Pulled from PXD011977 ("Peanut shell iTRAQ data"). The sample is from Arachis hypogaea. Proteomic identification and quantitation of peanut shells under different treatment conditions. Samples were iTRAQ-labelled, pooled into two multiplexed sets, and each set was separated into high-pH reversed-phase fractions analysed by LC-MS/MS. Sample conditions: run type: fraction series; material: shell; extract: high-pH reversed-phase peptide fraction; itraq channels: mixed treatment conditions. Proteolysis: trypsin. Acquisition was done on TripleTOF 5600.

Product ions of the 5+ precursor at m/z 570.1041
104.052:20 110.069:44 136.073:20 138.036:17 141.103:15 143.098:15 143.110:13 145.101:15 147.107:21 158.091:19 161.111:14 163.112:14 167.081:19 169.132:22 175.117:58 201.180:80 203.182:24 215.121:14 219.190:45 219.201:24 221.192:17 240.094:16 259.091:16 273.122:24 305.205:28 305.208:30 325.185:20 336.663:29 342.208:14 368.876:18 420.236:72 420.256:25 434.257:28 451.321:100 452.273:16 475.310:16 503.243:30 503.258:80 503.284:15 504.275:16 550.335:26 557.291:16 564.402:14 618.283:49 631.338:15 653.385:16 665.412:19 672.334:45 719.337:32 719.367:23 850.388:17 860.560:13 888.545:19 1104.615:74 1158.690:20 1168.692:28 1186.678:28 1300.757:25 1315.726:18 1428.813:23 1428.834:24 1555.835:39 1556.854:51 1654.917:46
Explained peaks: [(175.117, "y1"), (503.258, "y5"), (618.283, "y6"), (719.337, "y7"), (850.388, "y8"), (420.236, "b1"), (557.291, "b2"), (672.334, "b3"), (336.663, "b3²⁺"), (1104.615, "b4"), (368.876, "b4³⁺"), (1300.757, "b6"), (434.257, "b6³⁺"), (1428.813, "b7"), (1556.854, "b8"), (158.091, "y1-NH3"), (273.122, "y2-NH3"), (325.185, "internal PVQ"), (104.052, "imm. M"), (110.069, "imm. H")]
Possible identities:
1. (+304.21)-DHDK(+304.21)PVQQVIVEMTDGGVDR: 99%
Calculated monoisotopic mass: 2845.4854 Da | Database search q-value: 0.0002 | Observed mass: 2845.484 Da | Residues the ladder does not order: P5-V6, V9-E12, G16-D19